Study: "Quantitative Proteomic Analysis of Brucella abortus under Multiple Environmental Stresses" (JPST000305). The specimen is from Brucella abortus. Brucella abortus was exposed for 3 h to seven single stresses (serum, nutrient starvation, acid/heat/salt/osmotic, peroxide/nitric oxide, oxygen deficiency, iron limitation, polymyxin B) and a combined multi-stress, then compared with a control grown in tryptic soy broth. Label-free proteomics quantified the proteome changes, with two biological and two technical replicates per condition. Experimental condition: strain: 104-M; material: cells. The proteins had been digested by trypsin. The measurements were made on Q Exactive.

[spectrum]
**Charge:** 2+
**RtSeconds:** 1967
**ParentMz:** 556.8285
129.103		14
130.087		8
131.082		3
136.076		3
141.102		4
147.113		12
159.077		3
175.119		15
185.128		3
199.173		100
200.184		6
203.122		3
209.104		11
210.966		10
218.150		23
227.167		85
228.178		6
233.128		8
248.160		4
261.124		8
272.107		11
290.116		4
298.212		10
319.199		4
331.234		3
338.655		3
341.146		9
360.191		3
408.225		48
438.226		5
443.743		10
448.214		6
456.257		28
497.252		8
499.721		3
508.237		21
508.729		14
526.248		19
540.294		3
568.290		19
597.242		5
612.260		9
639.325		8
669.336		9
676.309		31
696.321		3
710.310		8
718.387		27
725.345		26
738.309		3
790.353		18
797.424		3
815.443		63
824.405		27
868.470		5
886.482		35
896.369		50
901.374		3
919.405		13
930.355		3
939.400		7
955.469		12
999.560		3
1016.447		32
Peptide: LLAPYVHATK
Estimated confidence: 99%
Next best: n/a
Formula: C53H85N13O13; Intensity explained: 33%; Cleavages seen: 8 of 9; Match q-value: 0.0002; Organism: Brucella abortus; Order not fixed by the main ion series: Y5-V6
Peak labels: [(129.103, "y_1-H2O"), (130.087, "y_1-NH3"), (136.076, "Y immonium"), (147.113, "y_1"), (248.160, "y_2"), (298.212, "b_3"), (319.199, "y_3"), (360.191, "internal-PYV"), (408.225, "y_7 2+"), (443.743, "y_8 2+"), (456.257, "y_4"), (497.252, "internal-PYVH"), (568.290, "internal-PYVHA"), (669.336, "internal-PYVHAT"), (718.387, "y_6"), (797.424, "y_7-H2O"), (815.443, "y_7"), (868.470, "y_8-H2O"), (886.482, "y_8"), (999.560, "y_9")]